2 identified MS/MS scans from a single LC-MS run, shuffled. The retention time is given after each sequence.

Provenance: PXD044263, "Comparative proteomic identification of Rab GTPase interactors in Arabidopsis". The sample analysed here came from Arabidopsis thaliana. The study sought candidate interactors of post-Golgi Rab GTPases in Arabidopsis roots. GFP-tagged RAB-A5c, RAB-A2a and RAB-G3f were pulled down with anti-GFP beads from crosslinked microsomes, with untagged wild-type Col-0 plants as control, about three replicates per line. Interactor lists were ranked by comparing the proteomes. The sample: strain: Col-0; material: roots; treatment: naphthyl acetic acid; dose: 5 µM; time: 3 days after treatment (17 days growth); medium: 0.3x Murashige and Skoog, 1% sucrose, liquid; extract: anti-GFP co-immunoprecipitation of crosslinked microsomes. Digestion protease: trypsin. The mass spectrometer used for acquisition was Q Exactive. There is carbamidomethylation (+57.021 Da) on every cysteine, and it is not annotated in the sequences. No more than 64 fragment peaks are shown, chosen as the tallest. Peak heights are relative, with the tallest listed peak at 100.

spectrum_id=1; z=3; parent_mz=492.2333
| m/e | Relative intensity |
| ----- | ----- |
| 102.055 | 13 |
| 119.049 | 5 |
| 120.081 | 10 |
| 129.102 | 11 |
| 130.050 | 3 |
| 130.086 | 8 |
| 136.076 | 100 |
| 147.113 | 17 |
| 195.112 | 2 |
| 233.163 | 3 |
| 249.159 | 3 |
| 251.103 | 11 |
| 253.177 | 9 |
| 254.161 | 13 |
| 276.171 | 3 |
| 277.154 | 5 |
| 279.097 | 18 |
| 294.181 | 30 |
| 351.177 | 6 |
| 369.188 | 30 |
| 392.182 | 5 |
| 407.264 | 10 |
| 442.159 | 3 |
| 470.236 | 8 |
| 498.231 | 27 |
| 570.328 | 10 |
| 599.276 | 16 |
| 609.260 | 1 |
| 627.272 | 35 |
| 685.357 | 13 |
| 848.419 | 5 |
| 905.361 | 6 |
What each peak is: 147.113 [y1 +K], 294.181 [y2 +F], 407.264 [y3 +L], 570.328 [y4 +Y], 685.357 [y5 +D], 848.419 [y6 +Y], 254.161 [b2 +RP], 369.188 [b3 +D], 498.231 [b4 +E], 627.272 [b5 +E], 905.361 [b7 +YD], 129.102 [y1-H2O], 130.086 [y1-NH3], 276.171 [y2-H2O], 277.154 [y2-NH3], 351.177 [b3-H2O], 609.260 [b5-H2O], 470.236 [a4], 599.276 [a5], 251.103 [YD-CO internal], 279.097 [YD internal], 392.182 [DYL internal], 442.159 [YDY internal], 102.055 [E immonium], 120.081 [F immonium], 136.076 [Y immonium]
Possible peptides:
  RPDEEYDYLFK	0.99
tR = 69.2 min

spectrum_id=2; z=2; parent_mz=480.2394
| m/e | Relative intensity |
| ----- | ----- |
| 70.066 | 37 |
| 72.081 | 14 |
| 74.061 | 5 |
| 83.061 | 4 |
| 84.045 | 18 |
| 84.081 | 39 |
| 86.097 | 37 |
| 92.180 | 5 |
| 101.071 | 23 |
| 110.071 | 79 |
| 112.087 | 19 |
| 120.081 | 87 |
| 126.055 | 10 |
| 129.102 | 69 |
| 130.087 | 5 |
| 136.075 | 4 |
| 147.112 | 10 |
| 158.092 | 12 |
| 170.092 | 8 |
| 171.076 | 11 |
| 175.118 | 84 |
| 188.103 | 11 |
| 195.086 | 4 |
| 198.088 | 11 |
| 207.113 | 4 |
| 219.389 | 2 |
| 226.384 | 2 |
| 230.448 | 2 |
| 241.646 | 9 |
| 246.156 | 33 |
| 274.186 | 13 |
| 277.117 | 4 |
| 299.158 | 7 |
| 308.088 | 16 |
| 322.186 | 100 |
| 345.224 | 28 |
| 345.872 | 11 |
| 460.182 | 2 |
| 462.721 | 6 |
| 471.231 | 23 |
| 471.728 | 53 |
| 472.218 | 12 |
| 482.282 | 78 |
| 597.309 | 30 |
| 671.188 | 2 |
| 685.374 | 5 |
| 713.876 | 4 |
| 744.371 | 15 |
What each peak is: 175.118 [y1 +R], 246.156 [y2 +A], 345.224 [y3 +V], 482.282 [y4 +H], 241.646 [y4²⁺], 597.309 [y5 +D], 299.158 [y5²⁺], 744.371 [y6 +F], 158.092 [y1-NH3], 198.088 [b2-H2O], 460.182 [b4-H2O], 101.071 [a1], 188.103 [a2], 471.231 [parent-H2O²⁺], 471.728 [parent-NH3²⁺], 72.081 [V immonium], 84.045 [Q-NH3 immonium], 110.071 [H immonium], 112.087 [R-NH3 immonium], 120.081 [F immonium]
Possible peptides:
  QSFDHVAR	0.99
tR = 32.0 min